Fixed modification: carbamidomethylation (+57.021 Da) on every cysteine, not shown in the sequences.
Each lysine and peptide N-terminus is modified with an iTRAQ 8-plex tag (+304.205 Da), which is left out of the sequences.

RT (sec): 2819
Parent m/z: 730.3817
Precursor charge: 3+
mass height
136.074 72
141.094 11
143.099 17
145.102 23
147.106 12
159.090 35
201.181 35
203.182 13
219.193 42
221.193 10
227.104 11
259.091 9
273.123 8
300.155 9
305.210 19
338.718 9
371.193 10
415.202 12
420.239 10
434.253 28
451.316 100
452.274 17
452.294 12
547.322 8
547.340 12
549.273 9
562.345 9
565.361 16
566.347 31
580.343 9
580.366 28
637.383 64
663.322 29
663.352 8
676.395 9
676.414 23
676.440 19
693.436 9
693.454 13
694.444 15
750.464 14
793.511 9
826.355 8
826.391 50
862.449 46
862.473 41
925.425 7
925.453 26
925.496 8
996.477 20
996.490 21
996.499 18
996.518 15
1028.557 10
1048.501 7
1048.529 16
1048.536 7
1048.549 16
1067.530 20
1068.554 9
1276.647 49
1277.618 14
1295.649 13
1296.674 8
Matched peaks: y1 at 451.32, y2 at 566.35, y3 at 637.38, y4 at 750.46, y6 at 1028.56, b1 at 434.25, b2 at 547.34, b5 at 862.45, b6 at 1048.53, b8 at 1276.65, int. LEG at 300.16, imm Y at 136.07, imm W at 159.09
Assignment: ELEGEWLDYIADK, probability 99%
Chemical formula: C86[13C]14H153N21[15N]2O31; Calculated mass: 2188.1513 Da; Precursor error: -12.8 ppm; Cleavages seen: 10 of 12
Further peaks fit a co-eluting peptide: DENYVAALDVVLEK (3+, m/z 729.40): y2 at 580.37, b3 at 663.32, b4 at 826.39, b5 at 925.45, b6 at 996.50, b7 at 1067.53, b9 at 1295.65

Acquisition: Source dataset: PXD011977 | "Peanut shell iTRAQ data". Taxon: Arachis hypogaea. Sample conditions: run type: fraction series; material: shell; extract: high-pH reversed-phase peptide fraction; itraq channels: mixed treatment conditions. Protein cleavage by trypsin. Source instrument: TripleTOF 5600.